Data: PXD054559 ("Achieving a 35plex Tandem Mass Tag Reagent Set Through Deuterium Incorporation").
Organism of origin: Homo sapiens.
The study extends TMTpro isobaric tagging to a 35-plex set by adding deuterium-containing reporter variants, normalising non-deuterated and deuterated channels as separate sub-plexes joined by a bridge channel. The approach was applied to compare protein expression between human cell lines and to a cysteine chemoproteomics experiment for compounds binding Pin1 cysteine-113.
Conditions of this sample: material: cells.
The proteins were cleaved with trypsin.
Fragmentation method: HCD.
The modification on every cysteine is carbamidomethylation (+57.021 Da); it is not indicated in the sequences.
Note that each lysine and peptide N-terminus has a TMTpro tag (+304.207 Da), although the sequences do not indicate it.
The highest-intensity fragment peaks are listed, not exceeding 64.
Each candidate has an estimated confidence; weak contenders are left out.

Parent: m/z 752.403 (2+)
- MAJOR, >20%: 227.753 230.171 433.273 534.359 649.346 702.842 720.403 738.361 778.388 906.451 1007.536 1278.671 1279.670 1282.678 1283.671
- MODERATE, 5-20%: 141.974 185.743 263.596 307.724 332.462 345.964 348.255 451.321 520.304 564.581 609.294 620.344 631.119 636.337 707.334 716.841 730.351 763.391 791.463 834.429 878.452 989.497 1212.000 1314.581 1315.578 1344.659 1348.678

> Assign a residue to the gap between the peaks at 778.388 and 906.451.
The separation is 128.063, consistent with glutamine (Q) at residue mass 128.059.

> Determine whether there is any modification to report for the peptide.
Yes - oxidation on M6.

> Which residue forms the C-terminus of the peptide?
Lysine (K).

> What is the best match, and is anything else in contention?
  QSEEQM[Oxidation]K | 0.99

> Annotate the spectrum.
433.273 (b1), 451.321 (y1), 520.304 (b2), 534.359 (y2-CH4SO), 649.346 (b3), 720.403 (prec-CH4SO^2+), 778.388 (b4), 878.452 (a5), 906.451 (b5), 1007.536 (y6-CH4SO)